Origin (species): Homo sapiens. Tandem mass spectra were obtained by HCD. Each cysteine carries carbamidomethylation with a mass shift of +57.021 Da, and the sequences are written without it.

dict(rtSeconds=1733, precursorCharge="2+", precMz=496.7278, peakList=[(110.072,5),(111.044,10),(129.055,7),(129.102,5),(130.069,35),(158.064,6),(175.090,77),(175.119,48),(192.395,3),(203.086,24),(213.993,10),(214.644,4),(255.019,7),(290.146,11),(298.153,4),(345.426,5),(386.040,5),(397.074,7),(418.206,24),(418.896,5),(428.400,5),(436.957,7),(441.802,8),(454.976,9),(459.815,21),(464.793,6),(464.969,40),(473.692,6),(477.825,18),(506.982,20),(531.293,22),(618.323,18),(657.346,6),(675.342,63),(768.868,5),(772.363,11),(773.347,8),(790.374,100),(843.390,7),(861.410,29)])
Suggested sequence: MAN[Deamidated]GSLQDR (confidence 99%)
Monoisotopic mass: 991.4393 Da
Precursor error: +1.8 ppm
Intensity explained: 62%
Protein: Interleukin-1 receptor-associated kinase-like 2 (IRAK2, O43187)
Location: 289-297
Organism: Homo sapiens
Observed mass: 991.441 Da
Residues whose order the peaks leave open: none
Annotation:
* 175.090 = a2
* 175.119 = y1
* 203.086 = b2
* 290.146 = y2
* 418.206 = y3
* 531.293 = y4
* 618.323 = y5
* 675.342 = y6
* 772.363 = y7-H2O
* 773.347 = y7-NH3
* 790.374 = y7
* 843.390 = y8-H2O
* 861.410 = y8